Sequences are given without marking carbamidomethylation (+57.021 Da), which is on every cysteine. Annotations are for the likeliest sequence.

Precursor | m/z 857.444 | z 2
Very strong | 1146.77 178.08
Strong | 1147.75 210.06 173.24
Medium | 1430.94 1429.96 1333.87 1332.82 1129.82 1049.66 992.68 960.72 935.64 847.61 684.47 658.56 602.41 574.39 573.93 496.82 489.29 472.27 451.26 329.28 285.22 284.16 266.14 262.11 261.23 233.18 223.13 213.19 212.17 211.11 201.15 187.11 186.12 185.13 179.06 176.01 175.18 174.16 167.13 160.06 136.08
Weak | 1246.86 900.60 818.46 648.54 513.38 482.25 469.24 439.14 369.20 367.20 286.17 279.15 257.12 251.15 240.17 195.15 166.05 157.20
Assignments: y1 +R = 175.18, y3 +PG = 329.28, y4 +C = 489.29, y5 +L = 602.41, y8 +PVH = 935.64, y9 +G = 992.68, y9(2+) = 496.82, y10 +G = 1049.66, y11 +P = 1146.77, y11(2+) = 573.93, y13 +SV = 1332.82, y14 +P = 1429.96, b3 +VGQ = 285.22, b5 +PS = 469.24, y4-17 = 472.27, b5-18 = 451.26, b7-17 = 648.54, y11 isotope = 1147.75, y14 isotope = 1430.94
Peptide: VGQPSVPGGPVHLCPGR - 0.99
Mods: only the fixed ones
Chemical formula: C74H120N24O21S
Monoisotopic mass: 1712.8781 Da
Cleavages seen: 11 of 16
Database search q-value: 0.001
Residues whose order the peaks leave open: V1-Q3, P10-H12, P15-G16

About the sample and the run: The peptides come from proteins digested with trypsin. Fragmentation used: HCD. Fragment masses are of low resolution, good to about 0.5 m/z.